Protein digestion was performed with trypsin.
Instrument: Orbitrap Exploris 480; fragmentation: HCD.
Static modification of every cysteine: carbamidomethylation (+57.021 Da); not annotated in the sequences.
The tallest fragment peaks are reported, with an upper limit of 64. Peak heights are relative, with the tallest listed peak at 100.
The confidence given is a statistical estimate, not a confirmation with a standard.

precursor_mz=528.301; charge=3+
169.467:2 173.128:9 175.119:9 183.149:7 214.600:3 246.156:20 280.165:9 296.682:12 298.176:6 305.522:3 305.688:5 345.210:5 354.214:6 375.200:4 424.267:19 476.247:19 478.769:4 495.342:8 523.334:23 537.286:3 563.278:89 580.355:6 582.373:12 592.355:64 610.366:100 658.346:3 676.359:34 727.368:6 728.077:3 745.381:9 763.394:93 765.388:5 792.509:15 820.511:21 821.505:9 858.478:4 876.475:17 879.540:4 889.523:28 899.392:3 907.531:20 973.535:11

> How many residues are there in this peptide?
Number of residues: 15.

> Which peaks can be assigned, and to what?
175.119 [y1]; 246.156 [y2]; 375.200 [y3]; 476.247 [y4]; 563.278 [y5]; 676.359 [y6]; 763.394 [y7]; 876.475 [y8]; 973.535 [y9]; 424.267 [b4]; 523.334 [b5]; 610.366 [b6]; 305.688 [b6^2]; 354.214 [b7^2]; 820.511 [b8]; 907.531 [b9]; 658.346 [y6-H2O]; 745.381 [y7-H2O]; 858.478 [y8-H2O]; 592.355 [b6-H2O]; 296.682 [b6-H2O^2]; 345.210 [b7-H2O^2]; 889.523 [b9-H2O]; 495.342 [a5]; 582.373 [a6]; 792.509 [a8]; 879.540 [a9]; 280.165 [int(SPL-H2O)]; 298.176 [int(SPL)]

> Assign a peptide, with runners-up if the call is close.
RPAVVSPLSLSTEAR (confidence 0.99)

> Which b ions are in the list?
b4, b5, b6, b7, b8 and b9.

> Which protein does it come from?
CREB-regulated transcription coactivator 1 (Crtc1, Q157S1), residues 303 to 317; number of other genes with the same peptide: 1.

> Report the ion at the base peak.
That peak, m/z 610.366, is b6: the first 6 residues (RPAVVS), charge 1+.